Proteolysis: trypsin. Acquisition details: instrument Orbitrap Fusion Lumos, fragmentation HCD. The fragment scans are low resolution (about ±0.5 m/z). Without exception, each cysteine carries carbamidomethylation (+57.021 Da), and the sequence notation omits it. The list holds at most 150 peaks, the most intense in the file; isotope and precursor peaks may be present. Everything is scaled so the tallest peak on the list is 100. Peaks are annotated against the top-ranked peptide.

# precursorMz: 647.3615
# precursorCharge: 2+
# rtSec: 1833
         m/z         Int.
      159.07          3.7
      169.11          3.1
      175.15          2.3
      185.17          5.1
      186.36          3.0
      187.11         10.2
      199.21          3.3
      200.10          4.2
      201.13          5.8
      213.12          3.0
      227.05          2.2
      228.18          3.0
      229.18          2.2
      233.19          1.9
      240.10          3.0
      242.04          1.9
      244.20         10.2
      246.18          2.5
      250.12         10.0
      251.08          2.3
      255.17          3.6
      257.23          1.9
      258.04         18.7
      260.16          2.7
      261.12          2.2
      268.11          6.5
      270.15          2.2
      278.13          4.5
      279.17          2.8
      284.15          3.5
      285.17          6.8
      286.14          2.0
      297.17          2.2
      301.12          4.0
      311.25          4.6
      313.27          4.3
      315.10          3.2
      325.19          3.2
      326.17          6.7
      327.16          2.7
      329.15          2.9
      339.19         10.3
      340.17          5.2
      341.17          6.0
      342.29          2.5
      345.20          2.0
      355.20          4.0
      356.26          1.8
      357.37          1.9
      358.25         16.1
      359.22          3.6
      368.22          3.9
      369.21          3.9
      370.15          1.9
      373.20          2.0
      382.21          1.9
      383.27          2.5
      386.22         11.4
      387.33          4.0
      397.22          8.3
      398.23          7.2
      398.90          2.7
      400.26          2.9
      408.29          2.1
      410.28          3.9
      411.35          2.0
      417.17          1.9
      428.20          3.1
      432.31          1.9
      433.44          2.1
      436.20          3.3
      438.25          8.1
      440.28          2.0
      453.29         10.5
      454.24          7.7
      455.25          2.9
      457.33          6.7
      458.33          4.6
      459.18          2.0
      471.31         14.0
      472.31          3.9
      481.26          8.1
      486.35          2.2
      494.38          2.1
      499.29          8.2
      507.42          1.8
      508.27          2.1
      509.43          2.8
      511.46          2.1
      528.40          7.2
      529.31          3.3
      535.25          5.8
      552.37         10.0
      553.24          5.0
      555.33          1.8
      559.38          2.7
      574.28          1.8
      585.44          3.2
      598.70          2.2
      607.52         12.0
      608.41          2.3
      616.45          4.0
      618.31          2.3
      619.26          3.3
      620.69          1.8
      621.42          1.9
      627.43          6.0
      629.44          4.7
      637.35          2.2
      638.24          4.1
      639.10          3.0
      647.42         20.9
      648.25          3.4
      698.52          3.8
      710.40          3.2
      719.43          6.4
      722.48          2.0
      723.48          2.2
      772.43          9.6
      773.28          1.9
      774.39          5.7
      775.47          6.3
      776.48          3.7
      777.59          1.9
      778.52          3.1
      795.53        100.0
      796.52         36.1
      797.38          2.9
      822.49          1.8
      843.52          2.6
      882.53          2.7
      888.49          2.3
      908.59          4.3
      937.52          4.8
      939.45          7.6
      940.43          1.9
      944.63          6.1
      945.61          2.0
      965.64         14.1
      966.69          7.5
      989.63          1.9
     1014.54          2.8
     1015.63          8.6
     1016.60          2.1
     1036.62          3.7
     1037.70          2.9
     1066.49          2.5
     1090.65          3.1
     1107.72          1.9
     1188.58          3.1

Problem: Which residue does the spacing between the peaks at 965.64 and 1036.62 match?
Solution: For a gap of 70.98, the match is alanine (A), with residue mass 71.04.

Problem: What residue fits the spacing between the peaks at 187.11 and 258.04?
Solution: A gap of 70.93 fits alanine (A), residue mass 71.04.

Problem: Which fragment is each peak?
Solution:
244.20 → y2 +PK
358.25 → y3 +N
457.33 → y4 +V
528.40 → y5 +A
627.43 → y6 +V
698.52 → y7 +A
795.53 → y8 +P
965.64 → y10 +GI
1036.62 → y11 +A
187.11 → b2 +GE
258.04 → b3 +A
329.15 → b4 +A
386.22 → b5 +G
499.29 → b6 +I
778.52 → y8-NH3
1090.65 → y12-NH3
169.11 → b2-H2O
240.10 → b3-H2O
311.25 → b4-H2O
368.22 → b5-H2O
481.26 → b6-H2O
159.07 → a2
471.31 → a6
359.22 → y3 M+1
387.33 → b5 M+1
529.31 → y5 M+1
796.52 → y8 M+1
966.69 → y10 M+1
1037.70 → y11 M+1

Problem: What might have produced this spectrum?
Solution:
1. GEAAGIPAVAVNPK	99%

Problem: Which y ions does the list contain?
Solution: y2, y3, y4, y5, y6, y7, y8, y10 and y11.

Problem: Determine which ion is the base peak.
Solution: That peak, m/z 795.53, is y8: the last 8 residues (PAVAVNPK), charge 1+.

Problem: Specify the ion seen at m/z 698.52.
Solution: The peak at m/z 698.52 belongs to y7, i.e. the last 7 residues (AVAVNPK), charge 1+.

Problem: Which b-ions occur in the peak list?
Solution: b2, b3, b4, b5 and b6.